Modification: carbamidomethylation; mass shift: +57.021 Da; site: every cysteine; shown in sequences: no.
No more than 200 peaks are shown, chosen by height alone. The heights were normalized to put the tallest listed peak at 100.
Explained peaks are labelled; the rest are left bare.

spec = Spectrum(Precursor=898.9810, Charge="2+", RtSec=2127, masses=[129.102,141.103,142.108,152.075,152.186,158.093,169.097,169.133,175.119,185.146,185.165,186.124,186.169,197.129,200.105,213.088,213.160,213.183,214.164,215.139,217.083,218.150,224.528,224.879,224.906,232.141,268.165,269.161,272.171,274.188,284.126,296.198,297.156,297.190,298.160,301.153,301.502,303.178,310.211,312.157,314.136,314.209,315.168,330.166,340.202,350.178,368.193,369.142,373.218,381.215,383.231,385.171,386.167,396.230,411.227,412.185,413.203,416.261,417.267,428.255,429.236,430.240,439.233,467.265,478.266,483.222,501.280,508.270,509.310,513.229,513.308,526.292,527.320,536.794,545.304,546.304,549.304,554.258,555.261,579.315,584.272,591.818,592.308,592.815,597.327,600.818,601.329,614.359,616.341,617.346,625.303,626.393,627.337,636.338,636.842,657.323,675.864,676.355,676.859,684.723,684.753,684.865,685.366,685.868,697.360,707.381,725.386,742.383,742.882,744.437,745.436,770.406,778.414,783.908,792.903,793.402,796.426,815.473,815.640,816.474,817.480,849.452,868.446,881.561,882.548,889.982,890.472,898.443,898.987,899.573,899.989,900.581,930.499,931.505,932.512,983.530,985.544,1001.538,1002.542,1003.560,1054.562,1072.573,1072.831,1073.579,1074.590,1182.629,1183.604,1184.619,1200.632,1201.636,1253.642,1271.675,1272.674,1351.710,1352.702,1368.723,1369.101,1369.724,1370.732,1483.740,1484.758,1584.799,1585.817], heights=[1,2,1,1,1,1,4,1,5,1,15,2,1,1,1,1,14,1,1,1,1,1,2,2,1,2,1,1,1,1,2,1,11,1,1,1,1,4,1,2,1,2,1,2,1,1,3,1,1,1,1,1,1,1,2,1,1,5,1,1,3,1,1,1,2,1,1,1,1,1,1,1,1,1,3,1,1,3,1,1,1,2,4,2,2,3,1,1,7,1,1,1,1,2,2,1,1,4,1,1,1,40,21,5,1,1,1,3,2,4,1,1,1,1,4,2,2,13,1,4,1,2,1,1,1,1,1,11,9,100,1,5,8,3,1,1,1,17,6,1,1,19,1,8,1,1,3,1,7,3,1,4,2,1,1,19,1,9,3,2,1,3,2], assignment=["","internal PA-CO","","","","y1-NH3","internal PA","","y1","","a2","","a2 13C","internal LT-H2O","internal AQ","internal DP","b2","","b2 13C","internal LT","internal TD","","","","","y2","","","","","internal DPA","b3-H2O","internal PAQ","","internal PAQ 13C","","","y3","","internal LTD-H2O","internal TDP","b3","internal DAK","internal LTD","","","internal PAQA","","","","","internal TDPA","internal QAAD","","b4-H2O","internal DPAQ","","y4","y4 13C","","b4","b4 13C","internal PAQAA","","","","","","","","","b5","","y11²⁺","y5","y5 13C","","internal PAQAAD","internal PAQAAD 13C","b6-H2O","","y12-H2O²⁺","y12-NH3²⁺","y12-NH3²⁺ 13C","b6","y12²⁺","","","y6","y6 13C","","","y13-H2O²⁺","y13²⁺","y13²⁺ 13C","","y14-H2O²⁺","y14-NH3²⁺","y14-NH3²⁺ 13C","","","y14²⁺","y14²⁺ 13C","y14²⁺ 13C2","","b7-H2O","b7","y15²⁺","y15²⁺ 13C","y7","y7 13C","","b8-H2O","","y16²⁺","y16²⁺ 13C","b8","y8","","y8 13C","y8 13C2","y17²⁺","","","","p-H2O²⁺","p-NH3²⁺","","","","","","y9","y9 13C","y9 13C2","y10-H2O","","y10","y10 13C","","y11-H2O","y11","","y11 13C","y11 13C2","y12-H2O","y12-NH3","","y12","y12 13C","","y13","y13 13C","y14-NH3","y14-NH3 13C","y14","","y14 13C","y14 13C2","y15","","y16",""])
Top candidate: VLTDPAQAADAKAELAGR (0.99)
Mods: none; Elemental formula: C76H129N23O27; Calculated monoisotopic mass: 1795.9428 Da; Error: +2.6 ppm; Explained intensity: 67%; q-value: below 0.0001

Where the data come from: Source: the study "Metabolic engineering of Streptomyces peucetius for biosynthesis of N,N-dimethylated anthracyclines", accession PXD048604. The sample originates from Streptomyces peucetius subsp. caesius. Digestion enzyme: trypsin. Instrument: Q Exactive HF, HCD.